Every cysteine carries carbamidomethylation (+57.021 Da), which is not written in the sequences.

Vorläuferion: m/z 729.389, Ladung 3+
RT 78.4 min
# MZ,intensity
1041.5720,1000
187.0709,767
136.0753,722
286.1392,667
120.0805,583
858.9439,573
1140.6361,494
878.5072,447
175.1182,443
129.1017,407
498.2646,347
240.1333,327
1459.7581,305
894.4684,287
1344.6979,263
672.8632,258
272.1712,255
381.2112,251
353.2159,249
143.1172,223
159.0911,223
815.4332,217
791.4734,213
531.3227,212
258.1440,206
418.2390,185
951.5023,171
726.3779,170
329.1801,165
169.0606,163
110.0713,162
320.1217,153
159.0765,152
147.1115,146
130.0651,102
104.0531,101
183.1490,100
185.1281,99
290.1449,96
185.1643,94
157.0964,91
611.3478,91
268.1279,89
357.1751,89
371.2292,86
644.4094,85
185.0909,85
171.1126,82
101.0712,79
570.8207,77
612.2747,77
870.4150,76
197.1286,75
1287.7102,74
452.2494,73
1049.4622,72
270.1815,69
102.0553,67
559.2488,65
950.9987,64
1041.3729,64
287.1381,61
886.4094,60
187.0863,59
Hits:
- EGVLASGIDGFVYSFIIKDR 99%
Modified residues: none
Formula: C101H156N24O30
Theoretical neutral mass: 2185.1419 Da
Matched intensity: 73%
Source protein: Cilia- and flagella-associated protein 43 (CFAP43, Q8NDM7)
Position in protein: 314-333
Order not fixed by the main ion series: E1-G2, G7-I8
Interpreted peaks: 1041.5720 y(8), 187.0709 b(2), 136.0753 immonium Y, 286.1392 b(3), 120.0805 immonium F, 858.9439 y(15)++, 1140.6361 y(9), 878.5072 y(7), 175.1182 y(1), 129.1017 internal-GV-CO, 1459.7581 y(12), 894.4684 y(16)++, 672.8632 y(11)++, 381.2112 b(4)-H2O, 143.1172 internal-GI-CO, 815.4332 y(14)++, 791.4734 y(6), 531.3227 y(4), 258.1440 a(3), 418.2390 y(3), 329.1801 internal-LASG, 169.0606 b(2)-H2O, 320.1217 internal-DGF, 159.0765 a(2), 185.1281 internal-LA, 290.1449 y(2), 157.0964 internal-GV, 268.1279 b(3)-H2O, 371.2292 internal-VLAS, 644.4094 y(5), 171.1126 internal-GI, 570.8207 y(9)++, 1287.7102 y(10), 452.2494 b(5)-H2O, 270.1815 internal-GVL, 102.0553 a(1), 950.9987 y(17)++

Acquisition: The origin of the sample is Homo sapiens. Sample details: material: ejaculated spermatozoa. The protease used was trypsin. Fragmentation was done with HCD.